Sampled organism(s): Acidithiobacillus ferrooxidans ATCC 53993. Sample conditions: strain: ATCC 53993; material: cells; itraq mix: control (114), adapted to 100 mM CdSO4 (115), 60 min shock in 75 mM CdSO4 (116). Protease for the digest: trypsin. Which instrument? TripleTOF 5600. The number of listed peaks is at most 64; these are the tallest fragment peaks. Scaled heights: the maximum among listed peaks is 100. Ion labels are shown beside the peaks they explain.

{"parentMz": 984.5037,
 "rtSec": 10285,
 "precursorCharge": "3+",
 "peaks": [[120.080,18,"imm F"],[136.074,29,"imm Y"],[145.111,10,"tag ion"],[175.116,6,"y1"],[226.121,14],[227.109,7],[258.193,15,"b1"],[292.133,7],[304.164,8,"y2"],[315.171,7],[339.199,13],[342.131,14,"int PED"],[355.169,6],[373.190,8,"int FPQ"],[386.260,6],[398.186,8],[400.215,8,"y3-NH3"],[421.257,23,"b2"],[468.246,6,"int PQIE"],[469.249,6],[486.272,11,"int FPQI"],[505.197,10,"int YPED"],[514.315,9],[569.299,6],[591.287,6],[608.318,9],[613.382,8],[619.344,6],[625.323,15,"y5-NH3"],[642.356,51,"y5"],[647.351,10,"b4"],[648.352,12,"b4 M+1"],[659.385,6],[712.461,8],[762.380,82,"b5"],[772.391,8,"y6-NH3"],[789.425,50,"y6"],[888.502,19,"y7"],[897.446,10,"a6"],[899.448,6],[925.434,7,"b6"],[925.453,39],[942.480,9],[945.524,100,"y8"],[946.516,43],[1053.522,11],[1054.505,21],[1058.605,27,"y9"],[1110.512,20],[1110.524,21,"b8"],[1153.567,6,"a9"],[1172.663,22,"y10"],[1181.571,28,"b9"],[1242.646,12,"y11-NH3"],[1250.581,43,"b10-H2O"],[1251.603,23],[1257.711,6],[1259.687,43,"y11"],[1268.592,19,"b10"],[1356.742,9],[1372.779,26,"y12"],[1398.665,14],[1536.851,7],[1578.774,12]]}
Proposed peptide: (+144.10)-IYPEDYQGASFYLSNLGVFPQIER via the M+1 peak
Confidence: 90%
Modified residues: an iTRAQ 4-plex tag on the N-terminus
Calculated mass: 2949.4671 Da
Cleavages seen: 18 of 23
Neutral mass: 2950.489 Da (M+1 peak)
Stretches of unproven order: P3-E4, Q7-G8, F11-Y12, P20-I22